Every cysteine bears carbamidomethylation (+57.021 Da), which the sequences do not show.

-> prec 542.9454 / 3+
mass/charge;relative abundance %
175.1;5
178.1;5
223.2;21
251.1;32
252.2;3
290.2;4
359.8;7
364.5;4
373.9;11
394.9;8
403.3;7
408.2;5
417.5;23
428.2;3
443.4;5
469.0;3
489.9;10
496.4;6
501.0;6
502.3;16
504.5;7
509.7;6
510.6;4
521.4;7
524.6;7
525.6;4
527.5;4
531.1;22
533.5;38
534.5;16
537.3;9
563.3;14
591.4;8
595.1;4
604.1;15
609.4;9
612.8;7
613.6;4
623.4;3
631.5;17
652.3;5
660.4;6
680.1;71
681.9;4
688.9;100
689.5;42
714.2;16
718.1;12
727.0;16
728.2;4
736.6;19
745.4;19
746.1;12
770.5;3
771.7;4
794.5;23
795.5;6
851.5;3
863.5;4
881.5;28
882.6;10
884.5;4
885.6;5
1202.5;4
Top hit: HIGITSHSYEVLDR
Match confidence: high, 99%
Elemental formula: C71H111N21O23
Calculated monoisotopic mass: 1625.8162 Da
Intensity explained: 63%
Cleavages seen: 9 of 13
Residues whose order the peaks leave open: G3-S6, L12-D13
Explained peaks: 175.1 = y1 | 223.2 = a2 | 251.1 = b2 | 373.9 = b7^2 | 417.5 = b8^2 | 489.9 = b9-H2O^2 | 502.3 = y4 | 509.7 = y8^2 | 537.3 = parent-H2O^3 | 563.3 = b10^2 | 591.4 = b6-H2O | 604.1 = y10^2 or b11-H2O^2 | 609.4 = b6 | 612.8 = b11^2 | 631.5 = y5 | 680.1 = y12-H2O^2 | 688.9 = y12^2 | 718.1 = b13-H2O^2 | 727.0 = b13^2 | 736.6 = y13-H2O^2 | 745.4 = y13^2 | 794.5 = y6 | 795.5 = y6+i | 881.5 = y7 | 882.6 = y7+i

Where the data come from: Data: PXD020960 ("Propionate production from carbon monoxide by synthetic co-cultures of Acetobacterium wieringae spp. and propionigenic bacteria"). Species listed for the study: Acetobacterium wieringae and Anaerotignum neopropionicum DSM 3847. Conditions of this sample: strain: Acetobacterium wieringae strain JM + Anaerotignum neopropionicum DSM 3847; material: cell pellet; treatment: carbon monoxide with 20 mM acetate; medium: basal medium with 1 mM formate, 0.1 g/L yeast extract, 20 mM acetate, CO/N2/CO2 (50:30:20) headspace; time: day 4; extract: SDS lysate, in-gel trypsin digest; fraction: gel slice 2. Digestion protease: trypsin. Instrument and fragmentation method: LTQ Orbitrap, CID. Expect fragment mass errors of up to 0.5 m/z.